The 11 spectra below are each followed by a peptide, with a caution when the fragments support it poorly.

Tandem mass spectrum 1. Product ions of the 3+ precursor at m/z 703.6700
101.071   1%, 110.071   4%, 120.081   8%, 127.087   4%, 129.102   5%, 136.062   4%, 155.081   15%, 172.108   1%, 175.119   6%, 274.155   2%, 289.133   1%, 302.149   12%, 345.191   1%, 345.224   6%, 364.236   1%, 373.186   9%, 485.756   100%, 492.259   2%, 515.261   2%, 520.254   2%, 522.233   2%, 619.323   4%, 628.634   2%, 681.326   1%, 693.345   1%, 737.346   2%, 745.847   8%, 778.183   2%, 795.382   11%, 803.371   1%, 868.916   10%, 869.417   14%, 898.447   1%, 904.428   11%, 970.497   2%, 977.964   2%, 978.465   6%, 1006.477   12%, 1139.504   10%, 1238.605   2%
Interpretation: PGFAFVEFEDPRDAADAVR
How sure: high
Share of listed intensity explained: 87%
Backbone bonds with an ion: 10 of 18
Protein match: Serine/arginine-rich splicing factor 3 (SRSF3, P84103)
Order not fixed by the main ion series: F8-D10, P11-D16, A17-V18
Peaks accounted for:
mz,ion
485.756,y9^2
155.081,b2
869.417,y15^2 isotope
302.149,b3
1006.477,y18^2
795.382,y14^2
904.428,y16^2
1139.504,b10
868.916,y15^2
373.186,b4
120.081,F immonium
745.847,y13^2
345.224,y3
175.119,y1
619.323,b6
127.087,a2
977.964,y17^2
520.254,b5
970.497,y9
492.259,a5
274.155,a3
681.326,y12^2
345.191,a4

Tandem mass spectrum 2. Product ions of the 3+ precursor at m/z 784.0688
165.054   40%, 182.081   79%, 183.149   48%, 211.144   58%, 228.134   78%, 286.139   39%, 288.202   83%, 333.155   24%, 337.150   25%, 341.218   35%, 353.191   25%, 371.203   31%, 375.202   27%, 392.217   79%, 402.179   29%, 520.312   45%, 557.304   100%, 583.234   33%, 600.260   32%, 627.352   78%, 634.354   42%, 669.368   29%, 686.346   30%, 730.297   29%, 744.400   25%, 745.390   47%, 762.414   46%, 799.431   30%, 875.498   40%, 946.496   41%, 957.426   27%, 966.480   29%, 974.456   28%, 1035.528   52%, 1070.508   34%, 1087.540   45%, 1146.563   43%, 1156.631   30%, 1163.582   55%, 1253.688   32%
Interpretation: GDLENAFLNLVQC[Carbamidomethyl]IQNKPLY as its M+1 isotope
How sure: fairly high
Share of listed intensity explained: 65%
Backbone bonds with an ion: 13 of 19
Protein match: Annexin A2 (ANXA2, P07355)
Order not fixed by the main ion series: G1-L3, E4-A6, F7-L8, P18-L19
Peaks accounted for:
mz,ion
392.217,y3
182.081,y1
228.134,internal LN
211.144,internal PL
1163.582,y9
1035.528,y8
183.149,internal PL-28
745.390,y12^2
762.414,y6
520.312,y4
1087.540,b10
1146.563,y9-17
634.354,y5
875.498,y7
286.139,b3
341.218,internal LNL
1070.508,b10-17
583.234,b6-17
600.260,b6
371.203,internal QNK
402.179,internal QC[Carbamidomethyl]I
730.297,b7-17
974.456,b9
375.202,internal FLN
957.426,b9-17
333.155,internal NAF

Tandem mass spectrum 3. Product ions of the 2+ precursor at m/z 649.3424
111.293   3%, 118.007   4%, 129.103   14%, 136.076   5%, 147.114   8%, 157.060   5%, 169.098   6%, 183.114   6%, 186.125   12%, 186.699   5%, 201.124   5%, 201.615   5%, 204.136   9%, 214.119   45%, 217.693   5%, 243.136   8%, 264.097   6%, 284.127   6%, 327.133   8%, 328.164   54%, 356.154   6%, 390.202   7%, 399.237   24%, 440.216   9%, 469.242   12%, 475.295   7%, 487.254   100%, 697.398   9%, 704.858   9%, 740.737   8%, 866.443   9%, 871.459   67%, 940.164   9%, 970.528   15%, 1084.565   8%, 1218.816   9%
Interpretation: VNNVSSPLPGEGK
How sure: high
Share of listed intensity explained: 69%
Backbone bonds with an ion: 8 of 12
Protein match: Ras-related protein Rab-30 (RAB30, Q15771)
Order not fixed by the main ion series: V1-N2, P7-L8, G10-E11
Peaks accounted for:
mz,ion
487.254,y5
871.459,y9
328.164,b3
214.119,b2
970.528,y10
129.103,y1-18
469.242,y5-18
186.125,a2
204.136,y2
697.398,y7
1084.565,y11
147.114,y1
390.202,y4
284.127,internal PGE

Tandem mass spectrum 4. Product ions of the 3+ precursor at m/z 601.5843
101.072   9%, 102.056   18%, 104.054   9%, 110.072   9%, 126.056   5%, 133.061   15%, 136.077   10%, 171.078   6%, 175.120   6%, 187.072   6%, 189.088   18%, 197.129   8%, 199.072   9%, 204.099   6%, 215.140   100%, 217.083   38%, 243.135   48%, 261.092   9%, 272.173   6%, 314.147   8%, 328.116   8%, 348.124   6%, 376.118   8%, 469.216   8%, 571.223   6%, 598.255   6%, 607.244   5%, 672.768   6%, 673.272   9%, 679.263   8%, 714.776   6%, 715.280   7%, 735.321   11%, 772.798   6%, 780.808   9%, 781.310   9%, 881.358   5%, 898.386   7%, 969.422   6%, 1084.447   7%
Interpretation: LESEMEDAYHEHQAN
How sure: high
Share of listed intensity explained: 85%
Backbone bonds with an ion: 11 of 14
Protein match: Splicing factor, proline- and glutamine-rich (SFPQ, P23246)
Order not fixed by the main ion series: L1-E2, S3-E4, H12-Q13
Peaks accounted for:
mz,ion
215.140,a2
243.135,b2
217.083,internal ES
189.088,internal ES-28
102.056,E immonium
133.061,y1
735.321,y6
136.077,Y immonium
781.310,y13^2 isotope
261.092,internal EM
673.272,y11^2 isotope
104.054,M immonium
101.072,Q immonium
199.072,internal ES-18
110.072,H immonium
780.808,y13^2
469.216,y4
376.118,internal MED
314.147,y3-18
898.386,y7
1084.447,y9
348.124,internal SEM
672.768,y11^2
598.255,y5
187.072,y2-17
204.099,y2
969.422,y8
881.358,y7-17
607.244,y10^2

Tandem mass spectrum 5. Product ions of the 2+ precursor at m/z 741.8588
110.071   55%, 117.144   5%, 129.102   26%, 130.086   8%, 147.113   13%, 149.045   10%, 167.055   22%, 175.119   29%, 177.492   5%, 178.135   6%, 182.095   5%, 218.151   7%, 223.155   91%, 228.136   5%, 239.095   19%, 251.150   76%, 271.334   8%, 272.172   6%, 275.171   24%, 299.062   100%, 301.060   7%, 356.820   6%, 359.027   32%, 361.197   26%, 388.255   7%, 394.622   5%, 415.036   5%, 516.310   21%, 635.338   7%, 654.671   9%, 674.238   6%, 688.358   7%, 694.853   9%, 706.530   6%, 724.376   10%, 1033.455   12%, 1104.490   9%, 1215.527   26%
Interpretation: HLQAGQC[Carbamidomethyl]GN[Deamidated]QIGAK
How sure: low
Other contenders: HIQAGQC[Carbamidomethyl]GN[Deamidated]QIGAK - low
Peaks accounted for for the leading candidate:
mz,ion
223.155,a2
251.150,b2
110.071,H immonium
361.197,b3-18
129.102,y1-18
1215.527,y12-17
275.171,y3
516.310,y5
147.113,y1
1033.455,y10
1104.490,y11
130.086,y1-17
388.255,y4
688.358,y7
635.338,b6
218.151,y2

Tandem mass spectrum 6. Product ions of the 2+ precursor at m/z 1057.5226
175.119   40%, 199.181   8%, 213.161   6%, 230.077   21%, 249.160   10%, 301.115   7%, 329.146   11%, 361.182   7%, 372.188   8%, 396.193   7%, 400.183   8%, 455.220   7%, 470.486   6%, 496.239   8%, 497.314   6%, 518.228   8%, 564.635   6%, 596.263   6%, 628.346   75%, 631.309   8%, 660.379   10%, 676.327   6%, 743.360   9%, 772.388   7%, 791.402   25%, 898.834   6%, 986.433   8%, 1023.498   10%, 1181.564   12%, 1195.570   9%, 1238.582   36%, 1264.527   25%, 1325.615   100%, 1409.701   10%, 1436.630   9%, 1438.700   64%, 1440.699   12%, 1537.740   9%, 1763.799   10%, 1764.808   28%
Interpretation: LYANN[Deamidated]VLSGGTTMYPGIADR
How sure: low
Other contenders: LYAN[Deamidated]NVLSGGTTMYPGIADR - low
Peaks accounted for for the leading candidate:
mz,ion
1325.615,y13
628.346,y6
1438.700,y14
175.119,y1
1238.582,y12
791.402,y7
230.077,internal NN[Deamidated]
1181.564,y11
329.146,internal NN[Deamidated]V
1023.498,y9
249.160,a2
400.183,internal ANN[Deamidated]V
772.388,b7-17
301.115,internal ANN[Deamidated]
361.182,y3
676.327,b6
213.161,internal VL

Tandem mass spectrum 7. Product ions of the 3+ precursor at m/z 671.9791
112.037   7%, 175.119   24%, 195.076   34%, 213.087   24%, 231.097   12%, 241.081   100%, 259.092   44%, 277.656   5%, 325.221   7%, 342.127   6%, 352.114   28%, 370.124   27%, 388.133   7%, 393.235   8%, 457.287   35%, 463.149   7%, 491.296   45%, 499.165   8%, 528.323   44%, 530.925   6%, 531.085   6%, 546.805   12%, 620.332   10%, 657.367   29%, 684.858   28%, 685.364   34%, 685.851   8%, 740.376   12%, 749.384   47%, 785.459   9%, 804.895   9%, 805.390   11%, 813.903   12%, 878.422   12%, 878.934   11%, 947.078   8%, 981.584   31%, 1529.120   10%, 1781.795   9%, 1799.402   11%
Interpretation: EEEEEEEEPVKEAPGKR
How sure: high
Share of listed intensity explained: 77%
Backbone bonds with an ion: 11 of 16
Protein match: Nucleolin (NCL, P19338)
Order not fixed by the main ion series: P9-V10, P14-K16
Peaks accounted for:
mz,ion
241.081,b2-18
749.384,y13^2
491.296,y9^2
259.092,b2
528.323,y5
457.287,y4
685.364,y12^2 isotope
981.584,y9
657.367,y6
684.858,y12^2
370.124,b3-18
175.119,y1
546.805,y10-18^2
231.097,a2
740.376,y13-18^2
813.903,y14^2
878.422,y15^2
805.390,y14-17^2
620.332,y11^2
804.895,y14-18^2
785.459,y7
393.235,y7^2
499.165,b4-18
388.133,b3
325.221,internal PVK

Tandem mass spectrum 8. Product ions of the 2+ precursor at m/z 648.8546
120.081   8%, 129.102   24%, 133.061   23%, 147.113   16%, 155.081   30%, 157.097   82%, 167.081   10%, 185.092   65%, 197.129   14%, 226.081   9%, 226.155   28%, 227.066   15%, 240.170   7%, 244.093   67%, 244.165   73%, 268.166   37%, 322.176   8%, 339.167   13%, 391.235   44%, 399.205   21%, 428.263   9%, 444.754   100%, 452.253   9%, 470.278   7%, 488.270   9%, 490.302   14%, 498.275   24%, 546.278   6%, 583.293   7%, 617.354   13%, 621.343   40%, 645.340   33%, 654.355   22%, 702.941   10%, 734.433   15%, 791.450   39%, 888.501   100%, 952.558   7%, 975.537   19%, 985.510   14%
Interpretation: [Gln->pyro-Glu]-QIPSPGLMVFPK
How sure: high
Share of listed intensity explained: 81%
Backbone bonds with an ion: 9 of 11
Protein match: Sodium/potassium-transporting ATPase subunit beta-3 (ATP1B3, P54709)
Order not fixed by the main ion series: Q1-P3
Peaks accounted for:
mz,ion
888.501,y8
444.754,y8^2
157.097,internal PS-28
244.165,y2
185.092,internal PS
391.235,y3
621.343,y5
791.450,y7
268.166,internal PGL
645.340,internal PGLMVF
155.081,internal PG
226.155,y2-18
129.102,y1-18
498.275,internal PGLMV
399.205,internal PGLM
975.537,y9
147.113,y1
734.433,y6
490.302,y4
197.129,a2
339.167,internal PSPG
167.081,internal PS-18
452.253,internal PSPGL
488.270,y9^2
322.176,b3
120.081,F immonium
583.293,internal PSPGLM

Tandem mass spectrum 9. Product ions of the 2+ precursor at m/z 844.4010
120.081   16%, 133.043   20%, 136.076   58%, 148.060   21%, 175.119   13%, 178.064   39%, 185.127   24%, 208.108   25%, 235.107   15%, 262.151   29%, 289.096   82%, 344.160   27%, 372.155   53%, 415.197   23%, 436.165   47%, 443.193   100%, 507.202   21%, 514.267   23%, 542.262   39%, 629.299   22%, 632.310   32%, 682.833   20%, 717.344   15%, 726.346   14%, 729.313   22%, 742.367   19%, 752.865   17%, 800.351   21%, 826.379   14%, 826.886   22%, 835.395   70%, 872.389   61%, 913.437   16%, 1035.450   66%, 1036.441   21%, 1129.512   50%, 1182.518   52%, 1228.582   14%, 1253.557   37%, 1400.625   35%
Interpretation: QPYAVSELAGHQTSAE
How sure: fairly high
Share of listed intensity explained: 45%
Backbone bonds with an ion: 6 of 15
Protein match: Large ribosomal subunit protein uL4 (RPL4, P36578)
Order not fixed by the main ion series: Q1-A4, S6-E7, G10-A15
Peaks accounted for:
mz,ion
443.193,b4-17
835.395,precursor-18^2
136.076,Y immonium
372.155,b3-17
1129.512,y11
542.262,b5-17
632.310,b12-18^2
208.108,b2-18
185.127,internal LA
729.313,y7
148.060,y1
800.351,y8
682.833,b13-18^2
913.437,y9
235.107,internal YA
1228.582,y12
726.346,b14-18^2

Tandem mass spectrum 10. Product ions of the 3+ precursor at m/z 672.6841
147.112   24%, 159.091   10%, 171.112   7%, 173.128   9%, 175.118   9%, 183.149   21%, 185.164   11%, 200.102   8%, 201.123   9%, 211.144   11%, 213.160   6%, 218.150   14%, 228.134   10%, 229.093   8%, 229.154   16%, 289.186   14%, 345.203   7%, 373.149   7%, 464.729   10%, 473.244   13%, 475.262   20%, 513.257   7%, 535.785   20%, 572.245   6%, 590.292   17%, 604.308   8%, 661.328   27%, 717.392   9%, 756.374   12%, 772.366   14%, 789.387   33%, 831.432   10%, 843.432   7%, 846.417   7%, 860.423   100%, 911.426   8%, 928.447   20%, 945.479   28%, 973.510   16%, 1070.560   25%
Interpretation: VDKNFINNPLAQADWAAK as its M+1 isotope
How sure: fairly high
Share of listed intensity explained: 83%
Backbone bonds with an ion: 13 of 17
Protein match: Myosin-9 (MYH9, P35579)
Order not fixed by the main ion series: V1-F5
Peaks accounted for:
mz,ion
860.423,y8
789.387,y7
945.479,b8
661.328,y6
1070.560,y10
147.112,y1
183.149,internal PL-28
535.785,y10^2
928.447,b8-17
475.262,y4
590.292,y5
973.510,y9
772.366,y7-17
218.150,y2
289.186,y3
473.244,b8^2
211.144,internal PL
831.432,b7
159.091,W immonium
228.134,internal IN
464.729,b8-17^2
201.123,y2-17
717.392,b6
200.102,internal AQ
229.093,internal NN
604.308,b5
513.257,b9-17^2
373.149,internal ADW

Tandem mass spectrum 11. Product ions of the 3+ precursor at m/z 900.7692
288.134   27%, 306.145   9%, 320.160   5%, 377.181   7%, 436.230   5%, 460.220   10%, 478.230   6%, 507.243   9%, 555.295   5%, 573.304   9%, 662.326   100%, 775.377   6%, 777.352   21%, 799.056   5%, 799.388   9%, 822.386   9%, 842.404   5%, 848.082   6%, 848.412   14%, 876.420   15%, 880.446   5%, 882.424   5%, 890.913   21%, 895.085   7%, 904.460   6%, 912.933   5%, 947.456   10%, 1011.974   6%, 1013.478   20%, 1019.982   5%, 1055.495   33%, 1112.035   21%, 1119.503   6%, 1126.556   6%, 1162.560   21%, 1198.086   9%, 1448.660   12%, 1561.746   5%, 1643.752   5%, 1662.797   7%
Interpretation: GTFATLSELHC[Carbamidomethyl]DKLHVDPEN[Deamidated]FRL
How sure: fairly high
Share of listed intensity explained: 70%
Backbone bonds with an ion: 9 of 22
Protein match: Hemoglobin subunit beta (HBB, P68871)
Order not fixed by the main ion series: G1-T2, C11-L23
Peaks accounted for:
mz,ion
662.326,y5-17
1055.495,y17^2
288.134,b3-18
890.913,y14^2
1112.035,y18^2
1162.560,y19^2
848.412,y21^3 isotope
947.456,y15^2
460.220,b5-18
799.388,y20^3 isotope
306.145,b3
573.304,b6-18
822.386,y13^2
1198.086,y20^2
895.085,precursor-17^3
377.181,b4
478.230,b5
848.082,y21^3
1011.974,y16^2
1643.752,y13
799.056,y20^3
882.424,y14-17^2

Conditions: Organism of origin: Homo sapiens. Ion dissociation was performed by HCD.